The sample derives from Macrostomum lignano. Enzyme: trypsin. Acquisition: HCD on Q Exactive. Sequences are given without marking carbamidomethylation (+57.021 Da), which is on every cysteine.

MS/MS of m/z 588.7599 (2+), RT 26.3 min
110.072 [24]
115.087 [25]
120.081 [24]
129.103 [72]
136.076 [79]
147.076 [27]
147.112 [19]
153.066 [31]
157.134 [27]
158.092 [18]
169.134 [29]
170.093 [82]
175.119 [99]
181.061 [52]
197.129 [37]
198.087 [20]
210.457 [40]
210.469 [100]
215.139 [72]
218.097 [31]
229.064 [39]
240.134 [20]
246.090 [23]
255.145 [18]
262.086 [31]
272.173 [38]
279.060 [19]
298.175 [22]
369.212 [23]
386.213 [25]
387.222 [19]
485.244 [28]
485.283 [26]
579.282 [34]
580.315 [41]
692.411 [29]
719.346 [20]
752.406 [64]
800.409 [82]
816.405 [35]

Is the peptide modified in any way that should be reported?
Yes. On the peptide: oxidation on M6.

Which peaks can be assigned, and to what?
y1-NH3 (158.092), y1 (175.119), a2 (218.097), b2-NH3 (229.064), b2 (246.090), y2-NH3 (255.145), y2 (272.173), y3 (386.213), y4 (485.283), y6 (719.346), y7-CH4SO (752.406), y7 (816.405)

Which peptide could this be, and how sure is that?
NMDPSM(ox)VNPR
How sure: 90%
Other possibilities: NM(ox)DPSMVNPR, probability 10%

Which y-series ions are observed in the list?
y1, y2, y3, y4, y6 and y7.

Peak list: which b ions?
b2.